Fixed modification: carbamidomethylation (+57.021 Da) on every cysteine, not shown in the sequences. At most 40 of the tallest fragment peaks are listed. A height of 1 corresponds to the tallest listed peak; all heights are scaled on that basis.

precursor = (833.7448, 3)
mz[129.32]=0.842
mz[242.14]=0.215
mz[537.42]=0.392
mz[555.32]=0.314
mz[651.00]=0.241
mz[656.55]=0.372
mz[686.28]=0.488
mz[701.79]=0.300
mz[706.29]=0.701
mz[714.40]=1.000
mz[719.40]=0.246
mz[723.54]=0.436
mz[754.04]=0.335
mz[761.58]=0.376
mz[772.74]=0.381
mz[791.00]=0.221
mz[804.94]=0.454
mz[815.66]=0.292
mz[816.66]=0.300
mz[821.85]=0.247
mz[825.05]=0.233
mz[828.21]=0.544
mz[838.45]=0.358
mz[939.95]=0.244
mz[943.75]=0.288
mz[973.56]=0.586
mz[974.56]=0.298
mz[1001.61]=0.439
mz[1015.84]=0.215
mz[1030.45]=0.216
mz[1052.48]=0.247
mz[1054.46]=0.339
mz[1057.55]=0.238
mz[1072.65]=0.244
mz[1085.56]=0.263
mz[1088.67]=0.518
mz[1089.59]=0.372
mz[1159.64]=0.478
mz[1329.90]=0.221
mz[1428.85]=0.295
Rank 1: EALKITWDDGPNASYDTTAFRK 0.90
Chemical formula: C111H167N29O37 | Precursor mass error: +1.9 ppm | Cleavages seen: 10 of 21 | Precursor neutral mass: 2498.213 Da | Order not fixed by the main ion series: A2-I5, W7-D9, P11-N12, T17-K22
Peak assignments: 714.40 y13 2+, 706.29 b13 2+, 828.21 precursor-H2O 3+, 1088.67 y9, 686.28 y12 2+, 1159.64 y10, 1001.61 y8, 723.54 y6, 656.55 b6, 1089.59 y9 M+1, 838.45 y7, 555.32 b5, 1072.65 b9, 791.00 y21 3+

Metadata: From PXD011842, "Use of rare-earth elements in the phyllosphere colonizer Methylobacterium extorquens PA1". Source species: Methylorubrum extorquens PA1. Sample details: strain: PA1; material: bacterial cells; setting: in planta (Arabidopsis thaliana phyllosphere). The digestion used trypsin. Acquired on Orbitrap Fusion with HCD. MS2 resolution: low (0.5 m/z tolerance).